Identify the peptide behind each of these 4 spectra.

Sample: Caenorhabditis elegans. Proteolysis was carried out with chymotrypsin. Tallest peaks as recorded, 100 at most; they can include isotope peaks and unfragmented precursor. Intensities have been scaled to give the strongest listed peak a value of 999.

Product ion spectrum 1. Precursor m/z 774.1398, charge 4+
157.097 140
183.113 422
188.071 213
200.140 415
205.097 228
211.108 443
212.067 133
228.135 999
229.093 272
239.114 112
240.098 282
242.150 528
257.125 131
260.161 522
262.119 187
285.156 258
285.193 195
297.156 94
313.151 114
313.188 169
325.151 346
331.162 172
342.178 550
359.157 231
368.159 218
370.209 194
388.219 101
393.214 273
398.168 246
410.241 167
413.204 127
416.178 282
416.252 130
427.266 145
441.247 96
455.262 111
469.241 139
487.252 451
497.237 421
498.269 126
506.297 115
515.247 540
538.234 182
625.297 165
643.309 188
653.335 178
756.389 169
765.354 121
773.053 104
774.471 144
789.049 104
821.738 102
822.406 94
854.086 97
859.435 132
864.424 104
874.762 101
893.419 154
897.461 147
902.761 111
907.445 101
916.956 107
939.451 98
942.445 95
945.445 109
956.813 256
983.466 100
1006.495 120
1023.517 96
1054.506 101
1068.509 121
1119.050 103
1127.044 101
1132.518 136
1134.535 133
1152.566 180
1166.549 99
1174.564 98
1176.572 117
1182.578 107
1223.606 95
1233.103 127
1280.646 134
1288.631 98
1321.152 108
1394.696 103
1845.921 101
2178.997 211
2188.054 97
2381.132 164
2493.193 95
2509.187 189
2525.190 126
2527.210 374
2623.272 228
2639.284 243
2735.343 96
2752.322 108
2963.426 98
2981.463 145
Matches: {"LNNLIDNVRDEM(ox)QKNKELQEHQQQL": 0.90}
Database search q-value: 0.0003
Source protein: Probable mitochondrial import inner membrane translocase subunit tin-44 (tin-44, O02161)
Neutral mass: 3092.530 Da
Order not shown by the fragments: L1-N2, I5-K14, L18-E20, H21-Q22, Q24-L25
Assignments: 200.140 a2; 211.108 b2-NH3; 228.135 b2; 242.150 y2-H2O; 260.161 y2; 325.151 b3-NH3; 342.178 b3; 370.209 y3-H2O; 388.219 y3; 427.266 a4; 455.262 b4; 498.269 y4-H2O; 653.335 y5; 765.354 y6-NH3; 893.419 y7-NH3; 907.445 b15^2; 1006.495 y8-NH3; 1023.517 y8; 1152.566 y9; 1280.646 y10; 1394.696 y11; 2509.187 y20-NH3; 2639.284 y21; 2735.343 y22-NH3; 2963.426 y24-NH3

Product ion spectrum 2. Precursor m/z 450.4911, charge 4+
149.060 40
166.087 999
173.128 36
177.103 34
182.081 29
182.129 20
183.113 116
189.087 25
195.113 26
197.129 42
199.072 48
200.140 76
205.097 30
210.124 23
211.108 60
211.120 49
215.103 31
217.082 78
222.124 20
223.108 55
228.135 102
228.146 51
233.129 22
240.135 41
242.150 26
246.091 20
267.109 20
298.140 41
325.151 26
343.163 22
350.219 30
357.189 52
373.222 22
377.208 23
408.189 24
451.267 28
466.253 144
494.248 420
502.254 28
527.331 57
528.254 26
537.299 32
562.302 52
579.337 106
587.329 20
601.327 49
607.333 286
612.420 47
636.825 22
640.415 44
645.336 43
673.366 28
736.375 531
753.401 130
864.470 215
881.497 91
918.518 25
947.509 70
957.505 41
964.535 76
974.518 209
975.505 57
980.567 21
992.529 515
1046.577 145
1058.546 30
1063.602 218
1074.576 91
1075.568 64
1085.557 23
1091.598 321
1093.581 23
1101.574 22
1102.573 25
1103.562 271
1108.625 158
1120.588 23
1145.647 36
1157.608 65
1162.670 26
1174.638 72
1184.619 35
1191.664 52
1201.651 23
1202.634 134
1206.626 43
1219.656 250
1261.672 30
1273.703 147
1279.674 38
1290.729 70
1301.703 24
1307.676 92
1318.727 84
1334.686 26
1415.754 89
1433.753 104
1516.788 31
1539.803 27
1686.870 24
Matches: {"AREHLEKQVQVDTVF": 0.99}
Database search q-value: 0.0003
Source protein: Large ribosomal subunit protein uL3 (rpl-3, P50880)
Neutral mass: 1797.935 Da
Order not shown by the fragments: A1-R2, T13-V14
Assignments: 166.087 y1; 189.087 int. DT-CO; 199.072 int. DT-H2O; 200.140 int. QV-CO; 211.120 b2-NH3; 215.103 int. VD; 217.082 int. DT; 228.135 int. QV; 228.146 b2; 267.109 int. EH; 343.163 int. QVD; 357.189 b3; 466.253 a4; 494.248 b4; 537.299 b9-H2O^2; 579.337 a5; 601.327 b10-H2O^2; 607.333 b5; 736.375 b6; 864.470 b7; 964.535 a8; 974.518 b8-H2O; 975.505 b8-NH3; 992.529 b8; 1063.602 a9; 1074.576 b9-NH3; 1091.598 b9; 1191.664 a10; 1201.651 b10-H2O; 1202.634 b10-NH3; 1219.656 b10; 1290.729 a11; 1301.703 b11-NH3; 1318.727 b11; 1415.754 b12-H2O; 1433.753 b12; 1516.788 b13-H2O

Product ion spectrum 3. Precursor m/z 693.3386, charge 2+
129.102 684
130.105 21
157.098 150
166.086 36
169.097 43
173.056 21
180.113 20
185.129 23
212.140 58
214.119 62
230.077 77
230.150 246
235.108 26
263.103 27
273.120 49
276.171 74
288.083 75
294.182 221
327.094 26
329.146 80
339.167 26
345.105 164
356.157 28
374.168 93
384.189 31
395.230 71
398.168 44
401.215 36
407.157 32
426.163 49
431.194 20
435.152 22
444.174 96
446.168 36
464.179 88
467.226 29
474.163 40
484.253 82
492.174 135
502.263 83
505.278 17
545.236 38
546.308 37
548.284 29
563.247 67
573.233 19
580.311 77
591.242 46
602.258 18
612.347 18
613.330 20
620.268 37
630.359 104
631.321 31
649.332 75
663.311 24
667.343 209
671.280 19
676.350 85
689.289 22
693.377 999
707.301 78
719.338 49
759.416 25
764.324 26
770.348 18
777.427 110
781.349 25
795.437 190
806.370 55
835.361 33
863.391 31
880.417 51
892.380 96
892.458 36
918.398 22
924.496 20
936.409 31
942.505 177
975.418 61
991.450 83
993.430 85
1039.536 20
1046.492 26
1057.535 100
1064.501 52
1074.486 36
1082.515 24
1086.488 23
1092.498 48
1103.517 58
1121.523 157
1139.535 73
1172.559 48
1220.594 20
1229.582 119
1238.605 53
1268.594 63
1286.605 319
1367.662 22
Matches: {"VGGDDFKSGQTKF": 0.99}
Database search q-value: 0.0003
Source protein: Inositol-3-phosphate synthase (inos-1, G5ED01)
Neutral mass: 1384.663 Da
Order not shown by the fragments: none
Assignments: 129.102 a2; 130.105 a2+i; 157.098 b2; 166.086 y1; 173.056 int. GD; 212.140 int. TK-H2O; 214.119 b3; 230.077 int. GGD; 230.150 int. TK; 235.108 int. DF-CO; 263.103 int. DF; 273.120 int. SGQ; 276.171 y2-H2O; 288.083 int. GDD; 294.182 y2; 329.146 b4; 345.105 int. GGDD; 374.168 int. SGQT; 395.230 y3; 401.215 int. KSGQ; 426.163 b5-H2O; 435.152 int. GDDF; 444.174 b5; 505.278 y4-H2O; 563.247 a6; 573.233 b6-H2O; 580.311 y5; 591.242 b6; 649.332 y6-H2O; 667.343 y6; 719.338 b7; 777.427 y7-H2O; 795.437 y7; 806.370 b8; 863.391 b9; 924.496 y8-H2O; 942.505 y8; 991.450 b10; 1057.535 y9; 1064.501 a11; 1074.486 b11-H2O; 1092.498 b11; 1172.559 y10; 1220.594 b12; 1229.582 y11; 1268.594 y12-H2O; 1286.605 y12

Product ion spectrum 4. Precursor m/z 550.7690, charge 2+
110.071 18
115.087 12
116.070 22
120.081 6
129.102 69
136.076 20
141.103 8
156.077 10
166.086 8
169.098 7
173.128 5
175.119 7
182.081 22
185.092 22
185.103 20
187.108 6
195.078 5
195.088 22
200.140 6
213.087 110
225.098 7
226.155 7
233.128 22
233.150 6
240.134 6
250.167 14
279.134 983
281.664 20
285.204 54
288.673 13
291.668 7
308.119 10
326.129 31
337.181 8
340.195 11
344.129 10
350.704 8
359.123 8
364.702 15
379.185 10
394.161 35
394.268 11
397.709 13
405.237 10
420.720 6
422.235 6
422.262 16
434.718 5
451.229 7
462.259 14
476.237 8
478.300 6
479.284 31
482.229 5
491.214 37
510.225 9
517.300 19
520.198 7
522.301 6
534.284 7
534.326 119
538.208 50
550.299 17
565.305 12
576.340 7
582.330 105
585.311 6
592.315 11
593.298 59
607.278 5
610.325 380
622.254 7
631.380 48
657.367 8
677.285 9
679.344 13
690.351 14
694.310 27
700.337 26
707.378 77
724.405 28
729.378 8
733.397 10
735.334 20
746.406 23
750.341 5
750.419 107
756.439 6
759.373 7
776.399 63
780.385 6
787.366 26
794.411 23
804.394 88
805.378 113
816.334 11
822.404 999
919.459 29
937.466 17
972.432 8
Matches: {"KRHGMPDPY": 0.99}
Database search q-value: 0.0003
Source protein: NADH dehydrogenase [ubiquinone] 1 alpha subcomplex subunit 9, mitochondrial (nduf-9, Q9N3H3)
Neutral mass: 1099.523 Da
Order not shown by the fragments: none
Assignments: 110.071 imm H; 136.076 imm Y; 182.081 y1; 185.092 int. PD-CO; 195.088 int. HG; 213.087 int. PD; 279.134 y2; 285.204 b2; 326.129 int. HGM; 344.129 int. MPD; 394.161 y3; 394.268 a3; 405.237 b3-NH3; 422.262 b3; 451.229 b8-H2O^2; 462.259 b4-NH3; 479.284 b4; 482.229 int. RHGM; 491.214 y4; 582.330 a5; 592.315 b5-H2O; 593.298 b5-NH3; 610.325 b5; 622.254 y5; 690.351 b6-NH3; 707.378 b6; 794.411 a7; 804.394 b7-H2O; 805.378 b7-NH3; 816.334 y7; 822.404 b7; 919.459 b8; 972.432 y8